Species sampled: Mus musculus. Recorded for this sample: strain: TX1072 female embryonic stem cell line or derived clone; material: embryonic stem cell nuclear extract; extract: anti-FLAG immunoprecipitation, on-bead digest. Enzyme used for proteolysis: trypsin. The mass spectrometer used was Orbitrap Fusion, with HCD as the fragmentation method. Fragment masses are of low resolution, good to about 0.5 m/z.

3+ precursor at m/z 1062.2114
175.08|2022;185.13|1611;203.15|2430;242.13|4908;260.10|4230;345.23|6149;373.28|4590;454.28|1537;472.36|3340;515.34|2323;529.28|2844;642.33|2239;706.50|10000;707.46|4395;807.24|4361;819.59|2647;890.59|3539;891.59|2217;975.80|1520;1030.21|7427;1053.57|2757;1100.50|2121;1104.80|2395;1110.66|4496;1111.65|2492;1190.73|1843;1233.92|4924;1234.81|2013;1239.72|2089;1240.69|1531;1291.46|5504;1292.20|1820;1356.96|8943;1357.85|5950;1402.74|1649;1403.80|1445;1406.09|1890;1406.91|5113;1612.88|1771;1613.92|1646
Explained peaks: 175.08 y1, 345.23 y3, 1356.96 y13, 1406.91 y26(2+), 260.10 b3, 373.28 b4, 706.50 b7, 819.59 b8, 242.13 b3-H2O, 707.46 b7 isotope, 1357.85 y13 isotope
Candidate: SGDIPVHLETMEPGAMYCVKAQALVKAIGR (fairly high); else TTGIVMDSGDGVTHTVPIYEGYALPHAILR selected as M+1 (very low)
Mods: none | Chemical formula: C139H230N38O41S3 | Mass error: -3.7 ppm | Bonds covered: 7 of 29 | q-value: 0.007 | Protein's organism: Mus musculus | Order taken from the database: S1-D3, P5-H7, E9-Y17, C18-A27, I28-G29